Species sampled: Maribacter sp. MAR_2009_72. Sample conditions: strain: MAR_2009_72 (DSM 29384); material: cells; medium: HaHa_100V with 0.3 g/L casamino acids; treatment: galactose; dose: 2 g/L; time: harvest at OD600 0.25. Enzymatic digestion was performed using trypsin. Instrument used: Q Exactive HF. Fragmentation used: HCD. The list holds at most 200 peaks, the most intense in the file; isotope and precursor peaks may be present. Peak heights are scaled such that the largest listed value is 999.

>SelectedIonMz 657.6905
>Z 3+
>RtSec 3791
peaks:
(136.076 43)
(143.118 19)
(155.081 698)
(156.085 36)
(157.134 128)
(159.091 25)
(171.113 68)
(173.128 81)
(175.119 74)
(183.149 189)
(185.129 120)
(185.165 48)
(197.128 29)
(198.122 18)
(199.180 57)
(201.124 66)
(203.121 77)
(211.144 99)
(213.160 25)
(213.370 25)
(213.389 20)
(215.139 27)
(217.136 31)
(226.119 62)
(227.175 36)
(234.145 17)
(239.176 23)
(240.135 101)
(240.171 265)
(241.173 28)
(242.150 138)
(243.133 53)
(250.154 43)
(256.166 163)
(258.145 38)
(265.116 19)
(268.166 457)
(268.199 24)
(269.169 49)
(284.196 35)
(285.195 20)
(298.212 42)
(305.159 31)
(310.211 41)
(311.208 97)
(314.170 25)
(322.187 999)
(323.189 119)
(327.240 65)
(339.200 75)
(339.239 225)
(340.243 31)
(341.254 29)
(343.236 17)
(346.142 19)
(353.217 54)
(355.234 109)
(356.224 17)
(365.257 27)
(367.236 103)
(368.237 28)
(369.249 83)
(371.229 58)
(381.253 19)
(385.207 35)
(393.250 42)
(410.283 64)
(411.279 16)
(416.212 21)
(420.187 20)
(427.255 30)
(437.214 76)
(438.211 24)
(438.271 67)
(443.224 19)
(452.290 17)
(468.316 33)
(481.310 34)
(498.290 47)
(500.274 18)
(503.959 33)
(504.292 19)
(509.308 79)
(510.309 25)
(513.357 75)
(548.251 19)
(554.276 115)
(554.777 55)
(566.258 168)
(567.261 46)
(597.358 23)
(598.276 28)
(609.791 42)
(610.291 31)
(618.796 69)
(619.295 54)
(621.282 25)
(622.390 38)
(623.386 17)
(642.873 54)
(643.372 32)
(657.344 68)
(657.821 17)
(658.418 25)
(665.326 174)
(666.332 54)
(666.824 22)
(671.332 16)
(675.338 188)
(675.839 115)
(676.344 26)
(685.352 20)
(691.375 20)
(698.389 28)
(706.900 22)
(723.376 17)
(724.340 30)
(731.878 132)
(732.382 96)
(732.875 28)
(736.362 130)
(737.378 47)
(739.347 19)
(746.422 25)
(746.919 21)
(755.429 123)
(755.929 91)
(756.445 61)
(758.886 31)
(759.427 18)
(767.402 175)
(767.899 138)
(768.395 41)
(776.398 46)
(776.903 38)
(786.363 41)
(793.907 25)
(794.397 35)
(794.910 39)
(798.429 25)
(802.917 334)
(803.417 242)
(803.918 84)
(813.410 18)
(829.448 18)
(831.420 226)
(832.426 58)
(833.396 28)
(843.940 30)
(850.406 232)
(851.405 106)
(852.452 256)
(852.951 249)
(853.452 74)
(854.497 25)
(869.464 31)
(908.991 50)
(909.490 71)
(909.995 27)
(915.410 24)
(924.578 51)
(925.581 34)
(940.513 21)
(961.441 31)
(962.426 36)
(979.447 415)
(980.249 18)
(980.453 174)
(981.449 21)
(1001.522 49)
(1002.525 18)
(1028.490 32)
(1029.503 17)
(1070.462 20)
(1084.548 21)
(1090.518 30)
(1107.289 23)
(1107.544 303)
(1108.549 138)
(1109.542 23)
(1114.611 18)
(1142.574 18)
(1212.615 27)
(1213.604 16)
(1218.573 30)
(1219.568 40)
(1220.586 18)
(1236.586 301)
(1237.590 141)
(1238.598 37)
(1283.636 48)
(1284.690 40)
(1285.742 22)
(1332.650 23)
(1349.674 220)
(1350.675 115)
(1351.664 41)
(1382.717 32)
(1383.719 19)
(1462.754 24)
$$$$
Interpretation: GPIVAAILEKENAVEDFR
ID confidence: near certain, 99%
Precursor error: +1.2 ppm
Intensity explained: 76%
Backbone bonds with an ion: 16 of 17
Neutral mass: 1970.050 Da
Order taken from the database: G1-P2
Peak assignments: 143.118: int(VA-CO); 155.081: b2; 156.085: b2 13C; 157.134: int(AI-CO); 171.113: int(VA); 175.119: y1; 183.149: int(PI-CO); 185.129: int(AI); 185.165: int(IV-CO); 199.180: int(IL-CO); 211.144: int(PI); 213.160: int(IV); 215.139: int(LE-CO); 227.175: int(IL); 240.135: int(EK-H2O); 240.171: a3; 241.173: a3 13C; 242.150: int(VAA); 243.133: int(LE); 250.154: b3-H2O; 256.166: int(AAI); 258.145: int(EK); 268.166: b3; 269.169: b3 13C; 284.196: int(IVA); 298.212: int(AIL); 305.159: y2-NH3; 310.211: int(PIV); 322.187: y2; 323.189: y2 13C; 339.239: a4; 340.243: a4 13C; 353.217: int(LEK-H2O); 355.234: int(IVAA); 367.236: b4; 368.237: b4 13C; 369.249: int(AAIL); 371.229: int(LEK); 381.253: int(PIVA); 420.187: y3-NH3; 427.255: int(AILE); 437.214: y3; 438.271: b5; 443.224: int(KENA); 452.290: int(PIVAA); 481.310: a6; 500.274: int(LEKE); 509.308: b6; 510.309: b6 13C; 548.251: y4-H2O; 554.276: y9++; 554.777: y9++ 13C; 566.258: y4; 567.261: y4 13C; 609.791: y10-H2O++; 610.291: y10-H2O++ 13C; 618.796: y10++; 619.295: y10++ 13C; 622.390: b7; 665.326: y5; 666.332: y5 13C; 666.824: y11-NH3++; 675.338: y11++; 675.839: y11++ 13C; 676.344: y11++ 13C2; 731.878: y12++; 732.382: y12++ 13C; 736.362: y6; 758.886: y13-NH3++; 767.402: y13++; 767.899: y13++ 13C; 768.395: y13++ 13C2; 793.907: y14-H2O++; 794.397: y14-NH3++; 802.917: y14++; 803.417: y14++ 13C; 803.918: y14++ 13C2; 843.940: y15-NH3++; 850.406: y7; 851.405: y7 13C; 852.452: y15++; 852.951: y15++ 13C; 853.452: y15++ 13C2; 908.991: y16++; 909.490: y16++ 13C; 909.995: y16++ 13C2; 961.441: y8-H2O; 962.426: y8-NH3; 979.447: y8; 980.453: y8 13C; 981.449: y8 13C2; 1090.518: y9-NH3; 1107.544: y9; 1108.549: y9 13C; 1218.573: y10-H2O; 1219.568: y10-NH3; 1236.586: y10; 1237.590: y10 13C; 1238.598: y10 13C2; 1332.650: y11-NH3; 1349.674: y11; 1350.675: y11 13C; 1462.754: y12